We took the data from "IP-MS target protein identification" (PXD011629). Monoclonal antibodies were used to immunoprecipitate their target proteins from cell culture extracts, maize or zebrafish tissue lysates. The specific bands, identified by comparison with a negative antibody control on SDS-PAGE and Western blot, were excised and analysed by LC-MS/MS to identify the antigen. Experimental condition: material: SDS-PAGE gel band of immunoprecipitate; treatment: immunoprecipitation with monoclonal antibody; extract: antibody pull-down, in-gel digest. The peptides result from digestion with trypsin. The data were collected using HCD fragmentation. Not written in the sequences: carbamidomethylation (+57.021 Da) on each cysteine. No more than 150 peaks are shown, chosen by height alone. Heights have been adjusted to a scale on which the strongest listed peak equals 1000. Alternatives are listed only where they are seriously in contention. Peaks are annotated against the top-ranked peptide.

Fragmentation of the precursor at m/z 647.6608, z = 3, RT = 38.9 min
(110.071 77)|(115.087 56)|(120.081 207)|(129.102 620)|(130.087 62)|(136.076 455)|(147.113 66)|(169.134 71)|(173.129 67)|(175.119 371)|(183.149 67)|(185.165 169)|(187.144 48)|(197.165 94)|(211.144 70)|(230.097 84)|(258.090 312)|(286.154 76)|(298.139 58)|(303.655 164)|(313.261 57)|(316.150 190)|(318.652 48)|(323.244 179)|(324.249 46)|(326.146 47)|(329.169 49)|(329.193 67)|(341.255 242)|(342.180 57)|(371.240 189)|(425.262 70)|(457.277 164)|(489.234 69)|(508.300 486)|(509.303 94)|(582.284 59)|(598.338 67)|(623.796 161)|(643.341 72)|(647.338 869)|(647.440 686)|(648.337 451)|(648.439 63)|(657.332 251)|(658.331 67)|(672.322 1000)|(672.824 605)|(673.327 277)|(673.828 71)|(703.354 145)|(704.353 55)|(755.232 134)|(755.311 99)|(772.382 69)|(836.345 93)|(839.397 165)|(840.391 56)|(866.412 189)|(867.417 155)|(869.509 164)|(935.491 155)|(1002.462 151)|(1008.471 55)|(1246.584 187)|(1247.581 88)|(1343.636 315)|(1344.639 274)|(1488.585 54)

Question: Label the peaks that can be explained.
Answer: y1 at 175.119, y3 at 371.240, y4 at 508.300, y7 at 839.397, y8 at 1002.462, y10 at 1246.584, y10++ at 623.796, y11 at 1343.636, y11++ at 672.322, b3 at 341.255, b5 at 598.338, y5-NH3++ at 303.655, b2-NH3 at 211.144, b3-H2O at 323.244, a3 at 313.261, int(PC-CO) at 230.097, int(PC) at 258.090, int(PPF) at 342.180, immonium H at 110.071, immonium F at 120.081, immonium Y at 136.076, b3-H2O 13C at 324.249, y4 13C at 509.303, y11++ 13C at 672.824, y11++ 13C2 at 673.327, y11++ 13C3 at 673.828, y10 13C at 1247.581, y11 13C at 1344.639

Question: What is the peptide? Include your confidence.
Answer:
1. KVIPCPPFYESDHPVR, very strong, 99%
Probably mixed in: LSDLYYDIHR, 2+, precursor 647.83. Ions: b3 at 316.150, y3 at 425.262, y5 at 703.354, y6 at 866.412